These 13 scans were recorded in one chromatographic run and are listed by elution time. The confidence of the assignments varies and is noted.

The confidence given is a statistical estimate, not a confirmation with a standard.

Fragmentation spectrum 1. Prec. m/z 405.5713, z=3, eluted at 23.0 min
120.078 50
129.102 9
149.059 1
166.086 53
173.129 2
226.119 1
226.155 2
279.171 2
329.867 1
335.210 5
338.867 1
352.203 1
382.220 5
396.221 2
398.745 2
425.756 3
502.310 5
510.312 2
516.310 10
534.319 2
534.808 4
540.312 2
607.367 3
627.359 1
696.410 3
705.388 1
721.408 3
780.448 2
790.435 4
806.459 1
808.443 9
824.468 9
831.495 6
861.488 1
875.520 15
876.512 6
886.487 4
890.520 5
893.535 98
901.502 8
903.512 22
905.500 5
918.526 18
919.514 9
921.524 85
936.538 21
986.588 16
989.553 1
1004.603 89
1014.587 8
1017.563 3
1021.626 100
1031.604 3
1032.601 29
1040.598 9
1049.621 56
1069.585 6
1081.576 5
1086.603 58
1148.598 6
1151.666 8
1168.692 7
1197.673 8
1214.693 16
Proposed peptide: KPQRPKNSLF (very strong)
Formula: C55H91N17O14
Precursor error: -0.9 ppm
Backbone bonds with an ion: 7 of 9
Protein: Exocyst complex component 4 (EXOC4, Q96A65)
Assignments:
y1 166.086
b2 226.155
y2 279.171
internal PQR 382.220
b4 510.312
b9-H2O²⁺ 516.310
internal PKNSL 540.312
b5 607.367
y6 705.388
internal PQRPKN 721.408
b7-H2O 831.495
y7 861.488
b8-H2O 918.526
b8-NH3 919.514
b8 936.538
y8 989.553
a9 1021.626
b9-H2O 1031.604
b9-NH3 1032.601
b9 1049.621
y9-NH3 1069.585
y9 1086.603
precursor 1214.693

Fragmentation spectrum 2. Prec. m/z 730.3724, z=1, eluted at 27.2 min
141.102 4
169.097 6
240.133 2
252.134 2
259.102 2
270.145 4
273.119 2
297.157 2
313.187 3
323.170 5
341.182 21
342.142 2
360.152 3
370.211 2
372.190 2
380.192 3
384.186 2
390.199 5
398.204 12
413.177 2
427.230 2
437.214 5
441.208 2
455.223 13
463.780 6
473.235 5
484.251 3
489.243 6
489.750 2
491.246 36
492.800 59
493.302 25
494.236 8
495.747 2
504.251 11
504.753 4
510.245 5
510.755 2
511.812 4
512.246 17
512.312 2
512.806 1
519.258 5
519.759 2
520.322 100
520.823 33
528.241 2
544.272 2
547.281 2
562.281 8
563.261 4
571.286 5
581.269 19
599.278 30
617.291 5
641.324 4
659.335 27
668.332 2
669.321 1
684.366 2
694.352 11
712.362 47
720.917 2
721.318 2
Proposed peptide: APATGGGSL (very strong)
Formula: C30H51N9O12
Precursor error: -0.8 ppm
Backbone bonds with an ion: 8 of 8
Protein: Apolipoprotein L6 (APOL6, Q9BWW8)
Assignments:
a2 141.102
b2 169.097
b3 240.133
internal PAT-H2O 252.134
internal GGGS 259.102
internal PAT 270.145
internal TGGG 273.119
a4 313.187
b4-H2O 323.170
b4 341.182
a5 370.211
y5-H2O 372.190
b5-H2O 380.192
internal PATGG 384.186
y5 390.199
b5 398.204
a6 427.230
b6-H2O 437.214
internal PATGGG 441.208
b6 455.223
y6-H2O 473.235
a7 484.251
y6 491.246
b7-H2O 494.236
b7 512.246
y7-H2O 544.272
y7 562.281
a8 571.286
b8-H2O 581.269
b8 599.278
y8-H2O 641.324
y8 659.335
precursor-H2O 712.362

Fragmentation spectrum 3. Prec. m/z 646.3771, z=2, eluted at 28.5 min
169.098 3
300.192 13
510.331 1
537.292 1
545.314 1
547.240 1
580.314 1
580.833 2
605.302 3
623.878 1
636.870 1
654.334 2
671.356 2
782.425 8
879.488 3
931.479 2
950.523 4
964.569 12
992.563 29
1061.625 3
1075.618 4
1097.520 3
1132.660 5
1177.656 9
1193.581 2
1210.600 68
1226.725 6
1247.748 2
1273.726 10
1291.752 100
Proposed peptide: RPNGQTKPLPAL (very strong)
Formula: C57H98N18O16
Precursor error: -0.9 ppm
Backbone bonds with an ion: 6 of 11
Protein: Egl nine homolog 1 (EGLN1, Q9GZT9)
Assignments:
y3 300.192
y5 510.331
b10²⁺ 545.314
b11²⁺ 580.833
b6 654.334
b7 782.425
b8 879.488
a9 964.569
b9 992.563
precursor 1291.752

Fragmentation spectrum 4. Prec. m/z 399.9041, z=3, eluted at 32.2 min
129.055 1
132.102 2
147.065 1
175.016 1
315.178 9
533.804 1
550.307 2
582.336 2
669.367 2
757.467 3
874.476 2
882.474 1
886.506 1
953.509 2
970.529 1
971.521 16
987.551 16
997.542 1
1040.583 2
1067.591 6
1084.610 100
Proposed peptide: IPTELRREAL (very strong)
Formula: C52H92N16O16
Precursor error: +2.3 ppm
Backbone bonds with an ion: 5 of 9
Protein: U3 small nucleolar ribonucleoprotein protein IMP4 (IMP4, Q96G21)
Assignments:
y1 132.102
b9²⁺ 533.804
y6 757.467
y7 886.506
y8-NH3 970.529
y8 987.551
y9-NH3 1067.591
y9 1084.610

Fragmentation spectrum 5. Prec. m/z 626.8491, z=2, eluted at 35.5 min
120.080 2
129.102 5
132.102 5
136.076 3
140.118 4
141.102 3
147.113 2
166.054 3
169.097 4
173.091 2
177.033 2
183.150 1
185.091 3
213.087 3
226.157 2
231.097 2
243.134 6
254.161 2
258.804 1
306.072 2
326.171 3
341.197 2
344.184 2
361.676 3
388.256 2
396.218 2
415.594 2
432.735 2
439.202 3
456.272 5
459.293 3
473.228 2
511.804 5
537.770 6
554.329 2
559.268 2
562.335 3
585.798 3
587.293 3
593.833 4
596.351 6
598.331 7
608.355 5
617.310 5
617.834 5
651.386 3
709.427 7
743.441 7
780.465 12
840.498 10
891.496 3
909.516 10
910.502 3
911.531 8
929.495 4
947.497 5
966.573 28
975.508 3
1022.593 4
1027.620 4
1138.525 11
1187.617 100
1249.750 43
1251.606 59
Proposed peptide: ETIEALHAAGLK (very strong)
Formula: C55H93N15O18
Precursor error: +1.1 ppm
Backbone bonds with an ion: 9 of 11
Protein: Phospholipid-transporting ATPase IG (ATP11C, Q8NB49)
Assignments:
y1-H2O 129.102
y1 147.113
b2-H2O 213.087
b2 231.097
b3-H2O 326.171
b3 344.184
y4 388.256
y5 459.293
b4 473.228
y10²⁺ 511.804
y11²⁺ 562.335
y6 596.351
precursor-H2O²⁺ 617.834
y7 709.427
y8 780.465
y9-H2O 891.496
y9 909.516
y10 1022.593

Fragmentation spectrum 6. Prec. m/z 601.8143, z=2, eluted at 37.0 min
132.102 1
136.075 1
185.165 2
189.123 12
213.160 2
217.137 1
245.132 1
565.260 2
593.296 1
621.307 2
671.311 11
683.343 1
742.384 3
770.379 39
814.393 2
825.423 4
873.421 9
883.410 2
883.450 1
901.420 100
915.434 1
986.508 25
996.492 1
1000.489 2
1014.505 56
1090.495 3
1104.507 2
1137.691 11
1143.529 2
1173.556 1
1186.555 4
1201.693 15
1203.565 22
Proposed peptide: SPRQSDVMIVA (strong)
Formula: C50H87N15O17S
Precursor error: +1.3 ppm
Backbone bonds with an ion: 4 of 10
Protein: NADH dehydrogenase [ubiquinone] iron-sulfur protein 7, mitochondrial (NDUFS7, O75251)
Assignments:
internal IV-CO 185.165
y2 189.123
internal IV 213.160
internal MI-CO 217.137
internal MI 245.132
precursor-NH3²⁺ 593.296
b6 671.311
internal PRQSDV 683.343
a7 742.384
b7 770.379
a8 873.421
b8-H2O 883.410
b8 901.420
a9 986.508
b9-H2O 996.492
b9 1014.505

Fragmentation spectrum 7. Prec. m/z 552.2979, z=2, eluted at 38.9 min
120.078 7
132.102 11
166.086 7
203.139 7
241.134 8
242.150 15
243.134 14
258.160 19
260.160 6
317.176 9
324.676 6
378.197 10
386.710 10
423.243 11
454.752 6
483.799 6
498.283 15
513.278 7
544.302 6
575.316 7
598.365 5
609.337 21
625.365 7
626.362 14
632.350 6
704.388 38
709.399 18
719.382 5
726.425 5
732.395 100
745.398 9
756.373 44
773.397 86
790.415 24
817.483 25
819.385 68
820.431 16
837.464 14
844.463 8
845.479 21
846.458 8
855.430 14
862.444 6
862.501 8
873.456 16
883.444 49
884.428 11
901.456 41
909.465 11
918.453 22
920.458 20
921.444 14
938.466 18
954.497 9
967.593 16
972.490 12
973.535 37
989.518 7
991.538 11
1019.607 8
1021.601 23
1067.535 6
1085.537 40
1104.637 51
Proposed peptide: QIRDIM(+15.99)QAL (very strong)
Formula: C46H82N14O15S
Precursor error: +0.7 ppm
Backbone bonds with an ion: 6 of 8
Protein: Telomeric repeat-binding factor 2 (TERF2, Q15554)
Assignments:
y1 132.102
y2 203.139
b2 242.150
b6-H2O²⁺ 378.197
b4 513.278
a5 598.365
b5-NH3 609.337
b5 626.362
b6-CH4SO 709.399
a6 745.398
b6-NH3 756.373
b6 773.397
y7 862.444
a7 873.456
b7-H2O 883.444
b7-NH3 884.428
b7 901.456
b8 972.490
Probable co-eluting peptide: RPFPPHIQL (2+, m/z 552.82): y2 260.160, b4 498.283, b6 732.395, b7 845.479, b8 973.535

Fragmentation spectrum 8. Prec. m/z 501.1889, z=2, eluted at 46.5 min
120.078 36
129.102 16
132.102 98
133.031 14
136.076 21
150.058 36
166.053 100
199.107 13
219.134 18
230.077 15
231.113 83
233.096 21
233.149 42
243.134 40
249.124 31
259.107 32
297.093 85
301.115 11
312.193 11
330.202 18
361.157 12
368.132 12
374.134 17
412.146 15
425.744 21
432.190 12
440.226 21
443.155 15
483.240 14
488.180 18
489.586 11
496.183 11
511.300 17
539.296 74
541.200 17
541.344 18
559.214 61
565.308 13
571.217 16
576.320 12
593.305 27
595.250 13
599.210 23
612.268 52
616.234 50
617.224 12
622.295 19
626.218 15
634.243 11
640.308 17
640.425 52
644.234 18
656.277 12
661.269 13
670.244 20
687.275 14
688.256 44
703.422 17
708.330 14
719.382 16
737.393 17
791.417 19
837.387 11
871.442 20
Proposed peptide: EFDNAGAM(+15.99)M (moderate); or EFDNAGAMM(+15.99) (very weak)
Same sequence; the site is what is uncertain.
Assignments (first sequence):
F immonium 120.078
y1 150.058
y2-CH4SO 233.096
a2 249.124
b2-H2O 259.107
y2 297.093
internal DNA 301.115
y3 368.132
b3-H2O 374.134
y5-CH4SO 432.190
b4-H2O 488.180
y5 496.183
b5-H2O 559.214
b6-H2O 616.234
b6-NH3 617.224
b6 634.243
b7-H2O 687.275
b7-NH3 688.256

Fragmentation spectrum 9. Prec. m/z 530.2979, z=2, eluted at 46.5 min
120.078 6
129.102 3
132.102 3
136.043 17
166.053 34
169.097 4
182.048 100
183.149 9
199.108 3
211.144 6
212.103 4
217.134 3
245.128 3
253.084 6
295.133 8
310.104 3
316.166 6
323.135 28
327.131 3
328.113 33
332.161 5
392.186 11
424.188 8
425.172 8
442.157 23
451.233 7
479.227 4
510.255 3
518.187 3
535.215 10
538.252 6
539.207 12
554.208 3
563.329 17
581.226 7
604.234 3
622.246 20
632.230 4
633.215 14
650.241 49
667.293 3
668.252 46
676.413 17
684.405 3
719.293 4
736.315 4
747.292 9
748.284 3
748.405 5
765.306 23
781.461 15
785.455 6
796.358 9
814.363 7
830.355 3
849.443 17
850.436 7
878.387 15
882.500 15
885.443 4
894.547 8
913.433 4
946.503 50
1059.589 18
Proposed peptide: LPTLREALM(+15.99) (very strong)
Formula: C46H82N12O14S
Precursor error: +1.7 ppm
Backbone bonds with an ion: 5 of 8
Protein: Peroxisomal biogenesis factor 3 (PEX3, P56589)
Assignments:
y1 166.053
a2 183.149
b2 211.144
y3-H2O 332.161
y6-CH4SO 684.405
y6 748.405
b7 781.461
y7-CH4SO 785.455
y7 849.443
y8-CH4SO 882.500
b8 894.547
y8 946.503
precursor 1059.589

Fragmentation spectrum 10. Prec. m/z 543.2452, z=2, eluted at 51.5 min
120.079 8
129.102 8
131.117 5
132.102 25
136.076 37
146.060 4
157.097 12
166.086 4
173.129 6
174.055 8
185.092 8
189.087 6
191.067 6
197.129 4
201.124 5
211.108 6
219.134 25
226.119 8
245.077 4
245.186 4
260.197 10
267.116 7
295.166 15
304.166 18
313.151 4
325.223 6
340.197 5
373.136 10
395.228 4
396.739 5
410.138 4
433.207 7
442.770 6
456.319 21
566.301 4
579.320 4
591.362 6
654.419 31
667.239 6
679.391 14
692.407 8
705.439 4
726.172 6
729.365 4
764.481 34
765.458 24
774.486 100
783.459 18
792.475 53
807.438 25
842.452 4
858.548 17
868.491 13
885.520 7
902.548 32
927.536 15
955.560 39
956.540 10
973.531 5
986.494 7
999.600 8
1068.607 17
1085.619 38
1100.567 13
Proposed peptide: MYDEQVTSL (strong)
Formula: C46H72N10O18S
Precursor error: +1.1 ppm
Backbone bonds with an ion: 4 of 8
Protein: Protein bicaudal D homolog 1 (BICD1, Q96G01)
Assignments:
y1 132.102
Y immonium 136.076
y2-H2O 201.124
y2 219.134
a2 267.116
b3 410.138
b5 667.239
Probable co-eluting peptide: SPQPRLIYL (2+, m/z 543.82): b2 185.092, y2 295.166, b3 313.151, b5 566.301, b6 679.391, y6 774.486, b7 792.475, y7 902.548, y8 999.600

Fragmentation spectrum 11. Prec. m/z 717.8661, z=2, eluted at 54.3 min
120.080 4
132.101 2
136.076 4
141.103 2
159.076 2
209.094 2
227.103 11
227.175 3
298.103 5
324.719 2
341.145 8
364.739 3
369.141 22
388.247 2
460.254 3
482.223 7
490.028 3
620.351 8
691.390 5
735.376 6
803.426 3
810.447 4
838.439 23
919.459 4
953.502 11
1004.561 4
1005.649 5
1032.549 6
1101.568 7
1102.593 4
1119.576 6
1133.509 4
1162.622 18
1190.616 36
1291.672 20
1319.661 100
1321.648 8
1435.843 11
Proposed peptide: (-17.03)-QEGALPRPSISAEP (very strong)
Formula: C62H99N17O22
Precursor error: +1.8 ppm
Backbone bonds with an ion: 9 of 13
Protein: Leukocyte-associated immunoglobulin-like receptor 2 (LAIR2, Q6ISS4)
Assignments:
internal SA 159.076
y2-H2O 227.103
b3 298.103
a4 341.145
b4 369.141
b5 482.223
b7 735.376
y8-H2O 838.439
b9 919.459
y9 953.502
b10 1032.549
b11-H2O 1101.568
b11 1119.576
a12 1162.622
b12 1190.616
b13 1319.661

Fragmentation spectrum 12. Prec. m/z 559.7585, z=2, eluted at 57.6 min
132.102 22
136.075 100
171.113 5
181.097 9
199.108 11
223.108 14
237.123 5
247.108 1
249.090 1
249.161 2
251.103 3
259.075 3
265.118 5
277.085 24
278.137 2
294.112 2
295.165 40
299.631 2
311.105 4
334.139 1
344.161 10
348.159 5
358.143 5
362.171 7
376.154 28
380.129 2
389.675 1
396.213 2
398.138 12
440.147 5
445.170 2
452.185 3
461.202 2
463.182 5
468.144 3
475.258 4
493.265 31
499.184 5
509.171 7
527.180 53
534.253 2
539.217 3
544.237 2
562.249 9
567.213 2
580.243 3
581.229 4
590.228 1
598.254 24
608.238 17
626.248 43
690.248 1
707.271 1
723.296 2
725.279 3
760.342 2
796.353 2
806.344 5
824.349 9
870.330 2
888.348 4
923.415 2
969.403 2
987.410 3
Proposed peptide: SYM(+15.99)EVPTYL (very strong)
Formula: C51H75N9O17S
Precursor error: +2.0 ppm
Backbone bonds with an ion: 7 of 8
Protein: Lysosomal-associated transmembrane protein 5 (LAPTM5, Q13571)
Assignments:
y1 132.102
Y immonium 136.075
internal PT-CO 171.113
internal PT-H2O 181.097
internal PT 199.108
a2 223.108
internal TY-CO 237.123
internal TY-H2O 247.108
internal M(+15.99)E-CO 249.090
b2 251.103
internal M(+15.99)E-H2O 259.075
internal TY 265.118
internal M(+15.99)E 277.085
y2 295.165
internal YM(+15.99) 311.105
b3-CH4SO 334.139
internal PTY-H2O 344.161
internal M(+15.99)EV-H2O 358.143
internal PTY 362.171
internal M(+15.99)EV 376.154
b3-H2O 380.129
y3 396.213
b3 398.138
internal YM(+15.99)E 440.147
b4-CH4SO 463.182
y4-H2O 475.258
y4 493.265
a4 499.184
b4-H2O 509.171
b4 527.180
internal YM(+15.99)EV 539.217
b5-CH4SO 562.249
a5 598.254
b5-H2O 608.238
b5 626.248
b6 723.296
a7 796.353
b7-H2O 806.344
b7 824.349
b8-CH4SO 923.415
b8-H2O 969.403
b8 987.410

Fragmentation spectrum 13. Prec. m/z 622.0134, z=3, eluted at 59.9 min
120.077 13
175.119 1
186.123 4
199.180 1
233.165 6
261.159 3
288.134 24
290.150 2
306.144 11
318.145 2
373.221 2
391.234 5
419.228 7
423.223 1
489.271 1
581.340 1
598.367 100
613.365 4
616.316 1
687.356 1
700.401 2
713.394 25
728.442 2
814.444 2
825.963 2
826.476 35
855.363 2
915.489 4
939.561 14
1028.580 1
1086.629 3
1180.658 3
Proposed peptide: NVPPEVTVLTNSPVELR (strong)
Formula: C82H138N22O27
Precursor error: +4.4 ppm
Backbone bonds with an ion: 7 of 16
Protein: HLA class II histocompatibility antigen, DR alpha chain (HLA-DRA, P01903)
Assignments:
y1 175.119
a2 186.123
y5 613.365
y6 700.401
y7 814.444
y15²⁺ 825.963
y8 915.489
y9 1028.580

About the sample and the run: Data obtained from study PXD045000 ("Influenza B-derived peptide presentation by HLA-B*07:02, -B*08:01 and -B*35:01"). The biological material was derived from Homo sapiens. Cryomilled cell lysis, HLA-I immunoaffinity purification with W6/32, acid elution, RP-HPLC fractionation pooled into 9 pools, iRT peptides spiked; DDA LC-MS/MS on Q Exactive Plus. Experimental condition: strain: C1R.B*07:02; material: B-lymphoblastoid cells; genotype: transfected with HLA-B*07:02; treatment: uninfected; extract: HLA class I peptides immunopurified with W6/32 antibody; fraction: pool 5. Undigested sample; no protease applied.